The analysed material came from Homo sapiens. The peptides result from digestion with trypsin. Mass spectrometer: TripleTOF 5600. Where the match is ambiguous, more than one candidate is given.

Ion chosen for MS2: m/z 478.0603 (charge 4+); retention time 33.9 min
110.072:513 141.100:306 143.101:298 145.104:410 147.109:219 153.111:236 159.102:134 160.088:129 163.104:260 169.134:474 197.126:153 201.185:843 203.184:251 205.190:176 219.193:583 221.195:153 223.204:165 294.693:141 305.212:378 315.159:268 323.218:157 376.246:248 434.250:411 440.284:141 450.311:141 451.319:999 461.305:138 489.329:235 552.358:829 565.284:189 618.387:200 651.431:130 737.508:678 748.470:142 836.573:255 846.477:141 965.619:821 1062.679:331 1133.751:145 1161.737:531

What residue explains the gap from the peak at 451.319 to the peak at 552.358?
Spacing 101.039 -> threonine (T), residue mass 101.048.

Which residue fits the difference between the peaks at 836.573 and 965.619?
Difference 129.046, in line with glutamate (E) (residue mass 129.043).

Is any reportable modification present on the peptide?
Yes, it carries an iTRAQ 8-plex tag on the N-terminus, an iTRAQ 8-plex tag on K1 and an iTRAQ 8-plex tag on K9.

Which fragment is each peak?
305.212 cleaved tag, 451.319 y1, 552.358 y2, 651.431 y3, 737.508 b1, 748.470 y4, 836.573 b2, 965.619 b3, 1062.679 b4, 1133.751 a5, 1161.737 b5

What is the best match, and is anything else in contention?
(itraq8)-K(itraq8)VEPVPVTK(itraq8) - secure, 99%

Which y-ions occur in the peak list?
y1, y2, y3 and y4.

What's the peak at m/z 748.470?
The identity of the m/z 748.470 peak is y4: the last 4 residues (PVTK), charge 1+.

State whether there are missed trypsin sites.
1, C-terminal to K1.

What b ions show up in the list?
b1, b2, b3, b4 and b5.